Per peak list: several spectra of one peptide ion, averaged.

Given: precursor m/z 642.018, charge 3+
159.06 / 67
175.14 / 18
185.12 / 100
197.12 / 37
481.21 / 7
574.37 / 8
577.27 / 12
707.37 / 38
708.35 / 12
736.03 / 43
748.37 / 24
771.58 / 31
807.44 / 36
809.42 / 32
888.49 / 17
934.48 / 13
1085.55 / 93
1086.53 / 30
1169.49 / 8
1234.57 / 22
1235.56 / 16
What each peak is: {"748.37": "y7", "1234.57": "y11", "736.03": "y13²⁺", "771.58": "y14²⁺", "934.48": "b9", "574.37": "b6-NH3", "185.12": "a2", "1235.56": "y11 13C"}
Sequence: IVGIAHVEDLESIKDASK 0.90
Mods: none
Molecular formula: C84H142N22O29
Calculated mass: 1923.0313 Da
Cleavages seen: 5 of 17

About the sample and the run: Organism: Zea mays. Ions fragmented via HCD. The fragment scans are low resolution (about ±0.5 m/z).